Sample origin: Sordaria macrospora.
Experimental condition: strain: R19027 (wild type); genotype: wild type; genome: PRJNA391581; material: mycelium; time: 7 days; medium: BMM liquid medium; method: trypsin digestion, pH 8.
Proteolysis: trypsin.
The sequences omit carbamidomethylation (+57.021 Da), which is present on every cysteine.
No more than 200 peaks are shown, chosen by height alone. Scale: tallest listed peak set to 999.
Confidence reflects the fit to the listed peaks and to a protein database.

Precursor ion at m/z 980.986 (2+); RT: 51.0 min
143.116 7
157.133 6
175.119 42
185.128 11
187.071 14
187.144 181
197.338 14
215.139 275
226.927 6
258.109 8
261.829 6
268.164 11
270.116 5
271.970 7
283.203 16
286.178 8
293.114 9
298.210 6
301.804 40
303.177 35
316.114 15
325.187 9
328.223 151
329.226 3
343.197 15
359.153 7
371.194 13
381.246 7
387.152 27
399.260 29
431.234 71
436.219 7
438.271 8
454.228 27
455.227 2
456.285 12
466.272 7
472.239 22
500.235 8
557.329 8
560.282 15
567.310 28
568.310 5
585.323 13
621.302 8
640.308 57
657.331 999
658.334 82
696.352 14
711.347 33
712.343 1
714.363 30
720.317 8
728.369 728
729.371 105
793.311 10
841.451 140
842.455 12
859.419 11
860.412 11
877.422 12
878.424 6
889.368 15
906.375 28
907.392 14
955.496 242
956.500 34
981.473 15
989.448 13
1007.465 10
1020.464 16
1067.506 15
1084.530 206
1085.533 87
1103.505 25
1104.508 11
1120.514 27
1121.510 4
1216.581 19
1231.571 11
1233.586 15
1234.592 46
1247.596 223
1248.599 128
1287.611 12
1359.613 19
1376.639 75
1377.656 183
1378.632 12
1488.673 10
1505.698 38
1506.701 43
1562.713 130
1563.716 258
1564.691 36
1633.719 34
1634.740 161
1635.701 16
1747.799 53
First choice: TLLAGEEYENIAPEQQR
Posterior probability: 0.99
Elemental formula: C84H133N23O31; Share of listed intensity explained: 79%; Bonds covered: 15 of 16; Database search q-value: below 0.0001; From protein: Deubiquitination-protection protein dph1 (SMACR_00410, A0A8S8ZWH7); Taxon: Sordaria macrospora; Precursor neutral mass: 1959.957 Da; Order not fixed by the main ion series: T1-L2
Fragment matches: int LA-CO = 157.133, y1 = 175.119, int LA = 185.128, int GE = 187.071, a2 = 187.144, b2 = 215.139, int EQ = 258.109, int EY = 293.114, int LLA = 298.210, y2 = 303.177, int GEE = 316.114, b3 = 328.223, b3 isotope = 329.226, int LAGE = 371.194, b4-H2O = 381.246, int AGEE = 387.152, b4 = 399.260, y3 = 431.234, b5-H2O = 438.271, b5 = 456.285, a6 = 557.329, y4 = 560.282, b6-H2O = 567.310, b6-H2O isotope = 568.310, b6 = 585.323, y5-NH3 = 640.308, y5 = 657.331, y5 isotope = 658.334, b7-H2O = 696.352, y6-NH3 = 711.347, b7 = 714.363, y6 = 728.369, y6 isotope = 729.371, y7 = 841.451, y7 isotope = 842.455, b8-H2O = 859.419, b8 = 877.422, b8 isotope = 878.424, y8 = 955.496, y8 isotope = 956.500, y9-NH3 = 1067.506, y9 = 1084.530, y9 isotope = 1085.533, b10 = 1120.514, b10 isotope = 1121.510, b11-NH3 = 1216.581, b11 = 1233.586, y10 = 1247.596, y10 isotope = 1248.599, b12-NH3 = 1287.611, y11-NH3 = 1359.613, y11 = 1376.639, y12-NH3 = 1488.673, y12 = 1505.698, y12 isotope = 1506.701, y13 = 1562.713